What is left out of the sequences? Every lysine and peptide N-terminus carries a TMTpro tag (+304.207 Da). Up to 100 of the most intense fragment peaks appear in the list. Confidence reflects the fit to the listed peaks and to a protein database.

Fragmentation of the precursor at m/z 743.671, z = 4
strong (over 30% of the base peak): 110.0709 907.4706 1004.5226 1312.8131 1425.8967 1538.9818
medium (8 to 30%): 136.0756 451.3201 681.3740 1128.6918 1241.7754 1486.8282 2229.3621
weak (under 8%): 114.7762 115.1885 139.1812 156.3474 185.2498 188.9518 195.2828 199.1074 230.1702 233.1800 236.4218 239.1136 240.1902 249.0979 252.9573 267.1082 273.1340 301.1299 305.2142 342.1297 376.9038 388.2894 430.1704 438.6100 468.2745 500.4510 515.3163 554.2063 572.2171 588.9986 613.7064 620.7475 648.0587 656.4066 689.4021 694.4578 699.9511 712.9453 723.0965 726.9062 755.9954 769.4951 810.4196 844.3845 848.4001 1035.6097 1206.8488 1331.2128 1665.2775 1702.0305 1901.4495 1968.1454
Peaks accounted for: y1+ +K 451.3201, y3+ +DD 681.3740, y4+ +E 810.4196, y5+ +P 907.4706, y6+ +P 1004.5226, b3++ +KYE 515.3163, b4+ +V 1128.6918, b5+ +L 1241.7754, b6+ +A 1312.8131, b7+ +L 1425.8967, b8+ +L 1538.9818, b9+ +Y 1702.0305, b10+++ +H 613.7064, b11+ +E 1968.1454, int HE-CO 239.1136, int HE-H2O 249.0979, int HE 267.1082, int YH-CO 273.1340, int YH 301.1299, int PED 342.1297, int YHE 430.1704, int PPEDD 554.2063, imm H 110.0709, imm Y 136.0756, intact tag 305.2142
Top hit: KYEVLALLYHEPPEDDK 99%
Chemical formula: C119[13C]21H218N24[15N]6O39
Calculated monoisotopic mass: 2970.6524 Da
Explained intensity: 75%
Cleavages seen: 13 of 16
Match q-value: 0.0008
From protein: Calsequestrin-1 (Casq1, O09165)
Species: Mus musculus
Neutral mass: 2970.655 Da

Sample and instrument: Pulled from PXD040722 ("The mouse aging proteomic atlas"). Sampled organism(s): Mus musculus. Experimental condition: strain: C57BL/6J; genotype: wild type; mixed in run: ages 6, 15, 24 and 30 months. The proteins underwent trypsin digestion. Spectra from Orbitrap Fusion Lumos.